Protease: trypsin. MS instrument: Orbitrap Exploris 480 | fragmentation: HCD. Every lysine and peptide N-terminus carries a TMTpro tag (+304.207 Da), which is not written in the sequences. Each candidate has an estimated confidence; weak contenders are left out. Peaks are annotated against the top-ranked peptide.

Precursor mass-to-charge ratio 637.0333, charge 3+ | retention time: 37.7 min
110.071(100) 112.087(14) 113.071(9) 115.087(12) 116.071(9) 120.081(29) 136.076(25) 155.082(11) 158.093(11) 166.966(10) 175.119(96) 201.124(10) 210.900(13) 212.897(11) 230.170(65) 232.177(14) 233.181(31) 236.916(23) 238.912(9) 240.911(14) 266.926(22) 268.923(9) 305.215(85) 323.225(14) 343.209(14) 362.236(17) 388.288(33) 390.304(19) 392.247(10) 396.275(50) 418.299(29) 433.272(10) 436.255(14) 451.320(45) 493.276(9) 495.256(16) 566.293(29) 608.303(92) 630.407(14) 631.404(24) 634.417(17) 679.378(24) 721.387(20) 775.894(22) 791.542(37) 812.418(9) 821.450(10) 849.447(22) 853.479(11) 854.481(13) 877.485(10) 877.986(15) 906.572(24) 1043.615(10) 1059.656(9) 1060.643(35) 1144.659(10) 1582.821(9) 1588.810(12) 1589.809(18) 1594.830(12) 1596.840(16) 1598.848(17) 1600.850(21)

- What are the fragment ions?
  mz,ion
175.119,y1
791.542,y4
396.275,y4^2
906.572,y5
1060.643,y7
362.236,b1
493.276,b2
608.303,b3
721.387,b4
849.447,b5
158.093,y1-NH3
1043.615,y7-NH3
821.450,a5
112.087,imm. R-NH3
305.215,whole tag

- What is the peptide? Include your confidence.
  GMDLQPGN[+0.9840]ALKR
Estimated probability: 0.99